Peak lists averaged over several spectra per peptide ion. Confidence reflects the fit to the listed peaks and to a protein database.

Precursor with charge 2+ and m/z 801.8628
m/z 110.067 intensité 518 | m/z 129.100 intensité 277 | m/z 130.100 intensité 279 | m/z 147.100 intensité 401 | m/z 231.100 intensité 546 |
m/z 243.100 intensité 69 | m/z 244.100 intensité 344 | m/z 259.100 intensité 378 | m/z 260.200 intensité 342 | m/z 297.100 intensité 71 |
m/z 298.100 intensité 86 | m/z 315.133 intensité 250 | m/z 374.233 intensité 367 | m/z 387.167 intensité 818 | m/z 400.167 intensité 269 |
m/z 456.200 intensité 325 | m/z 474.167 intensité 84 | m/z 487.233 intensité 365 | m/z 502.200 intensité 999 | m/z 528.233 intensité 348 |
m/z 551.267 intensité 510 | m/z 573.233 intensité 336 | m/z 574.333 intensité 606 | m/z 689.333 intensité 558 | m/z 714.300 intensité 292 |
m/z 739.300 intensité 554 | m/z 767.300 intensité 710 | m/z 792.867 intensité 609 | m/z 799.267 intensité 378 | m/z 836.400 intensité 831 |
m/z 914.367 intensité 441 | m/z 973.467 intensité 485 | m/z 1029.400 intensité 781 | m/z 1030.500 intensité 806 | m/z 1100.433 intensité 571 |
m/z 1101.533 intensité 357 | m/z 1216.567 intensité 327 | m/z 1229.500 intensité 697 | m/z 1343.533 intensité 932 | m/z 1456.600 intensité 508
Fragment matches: {"y2": 260.200, "y3": 374.233, "y5": 574.333, "y6": 689.333, "y7": 836.400, "y8": 973.467, "y8 2+": 487.233, "y9": 1030.500, "y10": 1101.533, "y10 2+": 551.267, "y11": 1216.567, "b2": 259.100, "b3": 387.167, "b4": 502.200, "b5": 573.233, "b7": 767.300, "b8": 914.367, "b9": 1029.400, "b10": 1100.433, "b11": 1229.500, "b12": 1343.533, "b13": 1456.600, "y1-H2O": 129.100, "parent-H2O 2+": 792.867, "internal-QDA": 315.133}
Shortlist: {"Q(pyro)FQDAGHFDAENIK": "very strong"}
Modifications: cyclisation to pyroglutamate on Q1
Chemical formula: C71H99N19O24
Calculated monoisotopic mass: 1601.7110 Da
Bond coverage: 12 of 13
Residues the ladder does not order: Q1-F2

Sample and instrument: Taxonomy: Rattus norvegicus. Acquired with CID fragmentation.